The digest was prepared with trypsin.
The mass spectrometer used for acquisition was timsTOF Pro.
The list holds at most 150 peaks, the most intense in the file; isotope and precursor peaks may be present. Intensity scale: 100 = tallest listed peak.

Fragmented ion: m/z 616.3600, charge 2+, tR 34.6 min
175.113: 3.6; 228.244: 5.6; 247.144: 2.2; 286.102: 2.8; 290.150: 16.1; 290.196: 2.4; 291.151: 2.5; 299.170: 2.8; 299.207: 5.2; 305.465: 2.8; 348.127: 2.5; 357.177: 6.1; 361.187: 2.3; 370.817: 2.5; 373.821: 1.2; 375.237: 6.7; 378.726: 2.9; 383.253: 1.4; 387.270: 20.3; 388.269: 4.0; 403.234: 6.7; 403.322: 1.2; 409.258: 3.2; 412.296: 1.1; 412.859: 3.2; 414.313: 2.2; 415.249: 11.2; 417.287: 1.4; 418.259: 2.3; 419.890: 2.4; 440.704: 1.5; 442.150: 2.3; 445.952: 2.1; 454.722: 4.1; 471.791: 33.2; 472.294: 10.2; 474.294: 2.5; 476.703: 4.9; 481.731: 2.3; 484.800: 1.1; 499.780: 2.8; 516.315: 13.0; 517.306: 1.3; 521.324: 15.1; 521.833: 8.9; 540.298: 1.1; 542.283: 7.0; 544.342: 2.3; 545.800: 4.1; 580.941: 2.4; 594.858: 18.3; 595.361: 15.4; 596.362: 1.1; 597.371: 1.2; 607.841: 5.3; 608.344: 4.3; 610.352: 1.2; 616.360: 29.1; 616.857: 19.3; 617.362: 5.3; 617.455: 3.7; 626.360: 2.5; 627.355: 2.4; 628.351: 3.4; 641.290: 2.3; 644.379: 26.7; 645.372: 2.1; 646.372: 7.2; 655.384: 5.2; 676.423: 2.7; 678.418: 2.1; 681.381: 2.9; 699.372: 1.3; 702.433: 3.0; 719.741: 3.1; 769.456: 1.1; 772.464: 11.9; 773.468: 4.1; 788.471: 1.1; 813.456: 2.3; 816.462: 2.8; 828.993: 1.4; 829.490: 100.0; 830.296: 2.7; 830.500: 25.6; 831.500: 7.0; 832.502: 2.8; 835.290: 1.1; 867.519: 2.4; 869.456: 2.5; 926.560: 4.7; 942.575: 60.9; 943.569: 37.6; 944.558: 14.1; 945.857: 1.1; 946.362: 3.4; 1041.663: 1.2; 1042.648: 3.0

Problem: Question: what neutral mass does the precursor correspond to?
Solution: In daltons, 1230.705, from (m/z − 1.00728) × 2.

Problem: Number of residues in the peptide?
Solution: 10 residues.

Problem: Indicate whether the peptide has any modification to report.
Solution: Nope.

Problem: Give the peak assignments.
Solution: 387.270 [y3 +VIR]; 516.315 [y4 +E]; 644.379 [y5 +Q]; 772.464 [y6 +K]; 829.490 [y7 +G]; 415.249 [y7²⁺]; 247.144 [b2 +FV]; 626.360 [y5-H2O]; 357.177 [internal-QEV]; 773.468 [y6 isotope]; 830.500 [y7 isotope]; 831.500 [y7 2nd isotope]; 832.502 [y7 3rd isotope]

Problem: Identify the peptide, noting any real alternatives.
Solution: FVRGKQEVIR
Confidence in the match: probable

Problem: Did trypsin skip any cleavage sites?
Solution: Cleavage was missed after R3 and K5, for a total of 2.

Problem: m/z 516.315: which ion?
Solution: The annotation at m/z 516.315 is y4, which stands for the last 4 residues (EVIR), charge 1+.